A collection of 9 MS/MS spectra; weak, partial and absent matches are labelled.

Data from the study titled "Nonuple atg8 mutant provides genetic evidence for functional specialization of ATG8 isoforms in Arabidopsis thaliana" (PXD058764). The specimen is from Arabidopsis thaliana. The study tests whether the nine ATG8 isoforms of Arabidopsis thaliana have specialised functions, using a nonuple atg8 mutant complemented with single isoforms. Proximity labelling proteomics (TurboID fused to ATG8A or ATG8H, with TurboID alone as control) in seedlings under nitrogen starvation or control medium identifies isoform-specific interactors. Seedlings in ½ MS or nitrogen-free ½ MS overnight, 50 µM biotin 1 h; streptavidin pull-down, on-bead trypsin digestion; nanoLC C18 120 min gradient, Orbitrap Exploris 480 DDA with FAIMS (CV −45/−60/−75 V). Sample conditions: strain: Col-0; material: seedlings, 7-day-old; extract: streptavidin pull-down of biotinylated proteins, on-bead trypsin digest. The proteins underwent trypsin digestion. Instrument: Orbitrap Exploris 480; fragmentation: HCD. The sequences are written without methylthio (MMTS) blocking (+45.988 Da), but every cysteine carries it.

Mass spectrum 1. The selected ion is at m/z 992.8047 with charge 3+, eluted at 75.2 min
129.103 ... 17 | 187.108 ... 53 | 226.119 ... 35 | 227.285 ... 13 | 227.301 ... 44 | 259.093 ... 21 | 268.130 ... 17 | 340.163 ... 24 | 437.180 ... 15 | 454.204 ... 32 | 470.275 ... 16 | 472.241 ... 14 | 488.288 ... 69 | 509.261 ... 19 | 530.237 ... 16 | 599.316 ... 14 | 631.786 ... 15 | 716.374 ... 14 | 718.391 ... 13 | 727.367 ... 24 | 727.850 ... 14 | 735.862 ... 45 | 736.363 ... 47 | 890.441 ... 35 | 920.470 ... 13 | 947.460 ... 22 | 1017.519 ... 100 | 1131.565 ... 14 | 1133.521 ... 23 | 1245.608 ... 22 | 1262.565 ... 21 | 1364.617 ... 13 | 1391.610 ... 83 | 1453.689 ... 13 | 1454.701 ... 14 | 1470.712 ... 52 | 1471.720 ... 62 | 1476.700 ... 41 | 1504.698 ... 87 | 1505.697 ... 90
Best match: RALEEQYGGEEELPQNNPGFNNPPFK selected as M+2
Confidence: almost certain
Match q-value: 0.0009
Measured neutral mass: 2975.392 Da (M+2 peak)
Ion assignments: 129.103 (y1-H2O); 226.119 (internal PQ); 259.093 (internal EE); 340.163 (internal PQN); 454.204 (internal PQNN); 470.275 (b4); 488.288 (y4); 509.261 (y9++); 530.237 (internal PGFNN); 599.316 (b5); 631.786 (b11++); 716.374 (y6); 727.367 (b6); 735.862 (y13++); 736.363 (y13++ 13C); 890.441 (b7); 920.470 (y8); 947.460 (b8); 1017.519 (y9); 1131.565 (y10); 1133.521 (b10); 1245.608 (y11); 1262.565 (b11); 1391.610 (b12); 1453.689 (y13-NH3); 1454.701 (y13-NH3 13C); 1470.712 (y13); 1471.720 (y13 13C); 1476.700 (a13); 1504.698 (b13); 1505.697 (b13 13C)

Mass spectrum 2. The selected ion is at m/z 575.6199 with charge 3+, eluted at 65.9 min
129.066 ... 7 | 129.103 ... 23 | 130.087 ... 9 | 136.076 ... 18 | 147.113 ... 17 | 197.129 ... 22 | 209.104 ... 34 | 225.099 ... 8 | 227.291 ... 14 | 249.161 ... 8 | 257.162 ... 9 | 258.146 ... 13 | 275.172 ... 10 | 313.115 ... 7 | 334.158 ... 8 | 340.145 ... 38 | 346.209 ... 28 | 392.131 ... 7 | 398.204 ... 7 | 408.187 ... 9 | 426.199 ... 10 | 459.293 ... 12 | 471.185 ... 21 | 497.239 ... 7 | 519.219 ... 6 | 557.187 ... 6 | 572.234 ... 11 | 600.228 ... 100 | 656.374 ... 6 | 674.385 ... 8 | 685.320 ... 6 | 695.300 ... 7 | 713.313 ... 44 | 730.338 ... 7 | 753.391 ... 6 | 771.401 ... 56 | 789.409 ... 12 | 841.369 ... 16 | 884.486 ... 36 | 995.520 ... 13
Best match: AHMMEIQIN[Ammonia-loss]GGTIAQK
Confidence: more likely than not
Measured neutral mass: 1723.838 Da
Ion assignments: 129.103 (y1-H2O); 130.087 (y1-NH3); 147.113 (y1); 209.104 (b2); 257.162 (y2-H2O); 258.146 (y2-NH3); 275.172 (y2); 313.115 (internal N[Ammonia-loss]GGT); 340.145 (b3); 346.209 (y3); 392.131 (internal MME); 459.293 (y4); 471.185 (b4); 572.234 (a5); 600.228 (b5); 656.374 (y7-H2O); 674.385 (y7); 685.320 (a6); 695.300 (b6-H2O); 713.313 (b6); 753.391 (y8-H2O); 771.401 (y8); 841.369 (b7); 884.486 (y9); 995.520 (y10-NH3)

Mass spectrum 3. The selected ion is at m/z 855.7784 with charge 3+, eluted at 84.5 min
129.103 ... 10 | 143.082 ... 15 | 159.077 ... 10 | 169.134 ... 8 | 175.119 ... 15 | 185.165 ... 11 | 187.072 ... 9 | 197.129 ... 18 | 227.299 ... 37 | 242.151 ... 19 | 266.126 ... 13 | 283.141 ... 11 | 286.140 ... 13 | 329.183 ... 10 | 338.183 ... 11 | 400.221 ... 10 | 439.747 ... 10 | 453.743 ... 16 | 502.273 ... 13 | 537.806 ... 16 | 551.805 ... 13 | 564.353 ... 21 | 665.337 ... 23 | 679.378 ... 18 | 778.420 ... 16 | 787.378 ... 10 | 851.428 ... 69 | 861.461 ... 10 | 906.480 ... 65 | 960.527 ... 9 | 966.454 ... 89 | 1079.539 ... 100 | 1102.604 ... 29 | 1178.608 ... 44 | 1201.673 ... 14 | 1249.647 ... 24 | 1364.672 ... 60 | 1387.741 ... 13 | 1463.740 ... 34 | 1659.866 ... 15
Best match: AAVSALQHQPVVN[Deamidated]AVIDGDDIIYR
Confidence: almost certain
Mass error: -3.9 ppm
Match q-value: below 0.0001
Measured neutral mass: 2564.313 Da
Ion assignments: 143.082 (b2); 159.077 (internal SA); 169.134 (internal PV-CO); 175.119 (y1); 187.072 (internal N[Deamidated]A); 197.129 (internal PV); 242.151 (b3); 266.126 (internal QH); 286.140 (internal VN[Deamidated]A); 329.183 (b4); 338.183 (y2); 400.221 (b5); 453.743 (b9++); 502.273 (b10++); 551.805 (b11++); 564.353 (y4); 679.378 (y5); 778.420 (b8); 851.428 (y7); 906.480 (b9); 966.454 (y8); 1079.539 (y9); 1102.604 (b11); 1178.608 (y10); 1201.673 (b12); 1249.647 (y11); 1364.672 (y12); 1387.741 (b14); 1463.740 (y13); 1659.866 (y15)

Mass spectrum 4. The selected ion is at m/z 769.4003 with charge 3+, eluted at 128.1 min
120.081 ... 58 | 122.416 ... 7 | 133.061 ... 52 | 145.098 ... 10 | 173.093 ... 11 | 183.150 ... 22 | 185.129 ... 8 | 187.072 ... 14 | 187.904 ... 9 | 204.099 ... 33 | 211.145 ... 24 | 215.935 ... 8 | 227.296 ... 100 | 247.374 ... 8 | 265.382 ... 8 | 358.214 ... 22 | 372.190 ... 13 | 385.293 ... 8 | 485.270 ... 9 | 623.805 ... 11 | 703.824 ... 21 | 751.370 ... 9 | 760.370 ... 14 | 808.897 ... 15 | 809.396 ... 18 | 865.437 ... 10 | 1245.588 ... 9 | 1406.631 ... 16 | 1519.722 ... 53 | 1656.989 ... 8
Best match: TAQALMDFNREELPLFILAN
Confidence: highly likely
Mass error: +0.6 ppm
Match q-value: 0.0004
Measured neutral mass: 2305.179 Da
Ion assignments: 120.081 (imm(F)); 133.061 (y1); 145.098 (a2); 173.093 (b2); 183.150 (internal LP-CO); 185.129 (internal AL); 187.072 (y2-NH3); 204.099 (y2); 211.145 (internal LP); 358.214 (internal PLF); 372.190 (b4); 485.270 (b5); 703.824 (b12++); 751.370 (b13-H2O++); 760.370 (b13++); 808.897 (b14++); 809.396 (b14++ 13C); 865.437 (b15++); 1406.631 (b12); 1519.722 (b13)

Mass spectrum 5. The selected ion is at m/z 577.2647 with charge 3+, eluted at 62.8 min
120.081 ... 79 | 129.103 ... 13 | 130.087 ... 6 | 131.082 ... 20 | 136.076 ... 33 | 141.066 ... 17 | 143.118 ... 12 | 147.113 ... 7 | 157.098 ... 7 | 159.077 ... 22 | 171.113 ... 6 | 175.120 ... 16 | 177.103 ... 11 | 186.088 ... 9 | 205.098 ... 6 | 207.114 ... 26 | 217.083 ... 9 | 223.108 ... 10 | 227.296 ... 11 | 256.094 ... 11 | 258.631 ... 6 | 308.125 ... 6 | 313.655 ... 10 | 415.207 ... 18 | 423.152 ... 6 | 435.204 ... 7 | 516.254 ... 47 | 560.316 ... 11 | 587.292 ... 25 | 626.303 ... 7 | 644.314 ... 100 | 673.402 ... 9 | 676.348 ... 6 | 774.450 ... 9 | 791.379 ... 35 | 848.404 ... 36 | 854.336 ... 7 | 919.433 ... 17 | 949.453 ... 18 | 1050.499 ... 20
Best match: GTDSYGVTTGFGATSH[Oxidation]R
Confidence: more likely than not
Measured neutral mass: 1728.772 Da
Ion assignments: 120.081 (imm(F)); 129.103 (internal GV-CO); 131.082 (a2); 136.076 (imm(Y)); 141.066 (b2-H2O); 157.098 (internal GV); 159.077 (b2); 175.120 (y1); 177.103 (internal GF-CO); 205.098 (internal GF); 217.083 (internal TD); 256.094 (b3-H2O); 258.631 (y4++); 308.125 (internal SYG); 313.655 (y6-H2O++); 415.207 (y3); 423.152 (internal DSYG); 516.254 (y4); 587.292 (y5); 626.303 (y6-H2O); 644.314 (y6); 791.379 (y7); 848.404 (y8); 949.453 (y9); 1050.499 (y10)

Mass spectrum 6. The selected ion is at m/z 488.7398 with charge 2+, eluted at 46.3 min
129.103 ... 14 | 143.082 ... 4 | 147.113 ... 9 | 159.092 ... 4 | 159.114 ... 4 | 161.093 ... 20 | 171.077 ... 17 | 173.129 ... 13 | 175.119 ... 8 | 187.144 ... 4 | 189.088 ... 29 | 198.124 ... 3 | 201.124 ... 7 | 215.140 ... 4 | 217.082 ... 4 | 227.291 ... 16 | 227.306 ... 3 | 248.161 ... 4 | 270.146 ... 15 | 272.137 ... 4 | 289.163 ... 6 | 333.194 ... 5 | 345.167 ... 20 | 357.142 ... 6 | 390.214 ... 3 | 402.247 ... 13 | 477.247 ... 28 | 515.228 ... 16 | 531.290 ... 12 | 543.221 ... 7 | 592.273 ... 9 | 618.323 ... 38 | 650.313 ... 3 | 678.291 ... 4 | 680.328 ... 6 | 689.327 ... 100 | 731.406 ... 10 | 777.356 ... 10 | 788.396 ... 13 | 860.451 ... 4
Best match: TSVPDSGWK
Confidence: almost certain
Mass error: -1.1 ppm
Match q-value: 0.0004
Measured neutral mass: 975.465 Da
Ion assignments: 129.103 (y1-H2O); 147.113 (y1); 159.092 (imm(W)); 161.093 (a2); 171.077 (b2-H2O); 189.088 (b2); 270.146 (b3-H2O); 333.194 (y2); 345.167 (y6++); 357.142 (internal PDSG); 390.214 (y3); 477.247 (y4); 543.221 (internal PDSGW); 592.273 (y5); 689.327 (y6); 788.396 (y7)

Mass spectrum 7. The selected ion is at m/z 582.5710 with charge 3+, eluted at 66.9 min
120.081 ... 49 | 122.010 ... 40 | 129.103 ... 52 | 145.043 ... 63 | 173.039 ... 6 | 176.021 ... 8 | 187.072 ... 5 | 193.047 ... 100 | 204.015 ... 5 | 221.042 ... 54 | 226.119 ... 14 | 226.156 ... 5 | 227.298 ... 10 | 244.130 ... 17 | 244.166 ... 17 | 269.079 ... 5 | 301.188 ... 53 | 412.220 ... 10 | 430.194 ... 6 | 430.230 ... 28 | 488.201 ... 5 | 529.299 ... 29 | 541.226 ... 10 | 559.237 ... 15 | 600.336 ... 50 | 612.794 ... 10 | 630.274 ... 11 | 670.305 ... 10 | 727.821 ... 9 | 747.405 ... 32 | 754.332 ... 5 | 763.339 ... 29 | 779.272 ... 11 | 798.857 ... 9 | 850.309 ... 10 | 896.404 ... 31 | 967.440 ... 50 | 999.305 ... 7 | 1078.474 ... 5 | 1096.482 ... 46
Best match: CAADDKEACFAVEGPK
Confidence: almost certain
Mass error: -1.0 ppm
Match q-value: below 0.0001
Protein's organism: Bos taurus
Measured neutral mass: 1744.691 Da
Ion assignments: 120.081 (imm(F)); 122.010 (a1); 129.103 (y1-H2O); 187.072 (internal AD); 193.047 (a2); 221.042 (b2); 226.156 (y2-H2O); 244.130 (internal DK); 244.166 (y2); 301.188 (y3); 412.220 (y4-H2O); 430.194 (internal ADDK); 430.230 (y4); 488.201 (internal DDKE); 529.299 (y5); 600.336 (y6); 612.794 (y11++); 670.305 (y12++); 727.821 (y13++); 747.405 (y7); 754.332 (y14-H2O++); 763.339 (y14++); 779.272 (b7); 798.857 (y15++); 850.309 (b8); 896.404 (y8); 967.440 (y9); 999.305 (b9); 1078.474 (y10-H2O); 1096.482 (y10)

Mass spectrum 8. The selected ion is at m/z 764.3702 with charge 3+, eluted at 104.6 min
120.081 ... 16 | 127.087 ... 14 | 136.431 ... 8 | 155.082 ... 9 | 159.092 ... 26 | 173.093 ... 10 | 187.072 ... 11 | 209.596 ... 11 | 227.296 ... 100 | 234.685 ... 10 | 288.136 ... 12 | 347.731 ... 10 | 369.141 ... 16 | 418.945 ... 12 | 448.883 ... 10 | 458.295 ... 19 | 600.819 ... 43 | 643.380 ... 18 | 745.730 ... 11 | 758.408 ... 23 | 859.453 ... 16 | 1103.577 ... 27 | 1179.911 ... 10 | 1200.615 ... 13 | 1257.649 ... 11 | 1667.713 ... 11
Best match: EAEGFTVWNGPPFTN[Deamidated]GQPTLK
Confidence: highly likely
Mass error: -0.8 ppm
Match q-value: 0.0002
Measured neutral mass: 2290.089 Da
Ion assignments: 120.081 (imm(F)); 127.087 (internal GP-CO); 155.082 (internal GP); 159.092 (imm(W)); 173.093 (a2); 187.072 (internal EG); 369.141 (b4-H2O); 458.295 (y4); 600.819 (y11++); 643.380 (y6); 758.408 (y7); 859.453 (y8); 1103.577 (y10); 1200.615 (y11); 1257.649 (y12)

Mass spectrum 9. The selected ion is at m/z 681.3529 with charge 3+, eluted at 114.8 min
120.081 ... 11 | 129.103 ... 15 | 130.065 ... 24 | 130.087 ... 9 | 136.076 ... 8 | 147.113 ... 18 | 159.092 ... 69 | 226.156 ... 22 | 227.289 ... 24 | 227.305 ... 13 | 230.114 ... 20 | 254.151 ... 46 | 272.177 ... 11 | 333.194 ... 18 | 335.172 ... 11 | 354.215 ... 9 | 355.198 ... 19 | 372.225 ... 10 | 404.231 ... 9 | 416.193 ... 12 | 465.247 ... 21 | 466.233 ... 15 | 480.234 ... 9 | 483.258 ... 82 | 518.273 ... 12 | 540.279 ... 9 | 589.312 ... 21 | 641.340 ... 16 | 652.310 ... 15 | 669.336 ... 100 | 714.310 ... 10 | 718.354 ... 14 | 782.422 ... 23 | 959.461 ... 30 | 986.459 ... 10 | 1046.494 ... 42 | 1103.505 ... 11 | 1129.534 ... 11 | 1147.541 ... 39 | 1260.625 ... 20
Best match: DHFLKENGSGVGGPLASSLR selected as M+1
Confidence: about even
Lower-ranked matches: YAPHSLLQHGRHTYHPK (less likely); DHFLKEN[Deamidated]GSGVGGPLASSLR (less likely)
Measured neutral mass: 2041.037 Da (M+1 peak)
Ion assignments for the leading candidate: 120.081 (imm(F)); 372.225 (y7++); 641.340 (b5)